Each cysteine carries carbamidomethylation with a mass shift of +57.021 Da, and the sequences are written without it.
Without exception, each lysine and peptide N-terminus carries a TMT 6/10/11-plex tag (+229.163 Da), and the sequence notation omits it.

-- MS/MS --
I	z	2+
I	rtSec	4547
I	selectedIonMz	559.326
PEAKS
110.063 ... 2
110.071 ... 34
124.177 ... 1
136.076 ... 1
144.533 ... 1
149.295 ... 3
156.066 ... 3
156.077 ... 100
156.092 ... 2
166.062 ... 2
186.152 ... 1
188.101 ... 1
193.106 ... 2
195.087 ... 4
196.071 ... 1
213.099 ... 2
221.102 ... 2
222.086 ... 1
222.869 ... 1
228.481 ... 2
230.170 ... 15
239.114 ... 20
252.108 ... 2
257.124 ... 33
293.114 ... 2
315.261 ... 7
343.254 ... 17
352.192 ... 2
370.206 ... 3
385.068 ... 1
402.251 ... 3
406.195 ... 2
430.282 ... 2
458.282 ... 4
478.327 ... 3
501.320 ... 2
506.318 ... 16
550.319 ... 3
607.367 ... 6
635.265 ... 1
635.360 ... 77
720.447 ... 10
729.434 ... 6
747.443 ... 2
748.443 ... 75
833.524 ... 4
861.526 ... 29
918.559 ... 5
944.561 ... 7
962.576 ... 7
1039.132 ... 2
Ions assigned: 156.077 [y1]; 257.124 [y2]; 370.206 [y3]; 343.254 [b1]; 506.318 [b2]; 635.360 [b3]; 748.443 [b4]; 861.526 [b5]; 962.576 [b6]; 239.114 [y2-18]; 944.561 [b6-18]; 315.261 [a1]; 478.327 [a2]; 607.367 [a3]; 720.447 [a4]; 550.319 [p-18(2+)]; 293.114 [internal YE]; 406.195 [internal YEL]; 110.071 [H immonium]; 136.076 [Y immonium]; 230.170 [tag ion]
Possible identities: {"LYELLTH": "99%"}
Modified residues: only the fixed ones | Formula: C50[13C]4H85N10[15N]O14 | Monoisotopic mass: 1116.6382 Da | Cleavages seen: 6 of 6 | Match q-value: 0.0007 | Observed mass: 1116.637 Da | Peptide ends: one end was not made by the enzyme | Residues the ladder does not order: none

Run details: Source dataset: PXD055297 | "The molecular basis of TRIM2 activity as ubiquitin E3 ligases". Species in the dataset: Homo sapiens and Mus musculus. For digestion, trypsin was used. Ion dissociation was performed by HCD.